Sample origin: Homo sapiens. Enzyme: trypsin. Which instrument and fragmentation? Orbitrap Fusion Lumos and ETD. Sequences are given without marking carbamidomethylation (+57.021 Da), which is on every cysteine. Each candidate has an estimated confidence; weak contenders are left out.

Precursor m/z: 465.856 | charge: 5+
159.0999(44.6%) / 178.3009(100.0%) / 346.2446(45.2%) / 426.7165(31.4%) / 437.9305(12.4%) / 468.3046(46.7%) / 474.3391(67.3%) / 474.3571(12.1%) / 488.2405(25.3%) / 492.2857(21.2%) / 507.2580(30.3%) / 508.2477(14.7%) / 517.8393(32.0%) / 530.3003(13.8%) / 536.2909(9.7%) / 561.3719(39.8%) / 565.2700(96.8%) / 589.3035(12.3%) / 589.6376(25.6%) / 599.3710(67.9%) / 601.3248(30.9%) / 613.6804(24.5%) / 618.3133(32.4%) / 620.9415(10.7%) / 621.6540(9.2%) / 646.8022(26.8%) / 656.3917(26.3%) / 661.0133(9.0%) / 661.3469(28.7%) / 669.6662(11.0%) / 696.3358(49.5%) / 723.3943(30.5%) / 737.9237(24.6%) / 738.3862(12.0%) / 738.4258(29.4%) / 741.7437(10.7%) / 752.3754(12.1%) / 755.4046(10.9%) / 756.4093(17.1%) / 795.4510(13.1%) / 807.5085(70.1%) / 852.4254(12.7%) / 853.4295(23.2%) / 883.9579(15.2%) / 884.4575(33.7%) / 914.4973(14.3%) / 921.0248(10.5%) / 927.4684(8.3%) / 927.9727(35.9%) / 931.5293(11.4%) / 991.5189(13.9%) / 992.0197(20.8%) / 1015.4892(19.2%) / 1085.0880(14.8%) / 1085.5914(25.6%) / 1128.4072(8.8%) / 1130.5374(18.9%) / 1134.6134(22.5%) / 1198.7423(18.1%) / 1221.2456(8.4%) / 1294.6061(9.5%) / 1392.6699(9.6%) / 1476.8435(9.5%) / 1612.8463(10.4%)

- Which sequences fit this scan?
  SKIKSFVKVYNYNHLMPTR (confidence 99%)

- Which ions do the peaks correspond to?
  565.2700: z9++, 807.5085: c7+, 599.3710: c10++, 474.3391: c4+, 696.3358: z11++, 468.3046: c8++, 346.2446: c3+, 159.0999: z1+, 561.3719: c5+, 618.3133: z15+++, 517.8393: c9++, 426.7165: z7++, 601.3248: z5+, 723.3943: c18+++, 507.2580: z12+++, 738.4258: c12++ 13C, 646.8022: z10++, 656.3917: c11++, 589.6376: z14+++ 13C, 488.2405: z4+, 737.9237: c12++, 613.6804: c15+++, 853.4295: z7+H+, 492.2857: c12+++, 1015.4892: z8+, 1130.5374: z9+H+, 508.2477: z8++, 530.3003: c13+++, 852.4254: z7+, 437.9305: c11+++, 589.3035: z14+++, 738.3862: z6+, 1392.6699: z11+H+, 661.0133: z16+++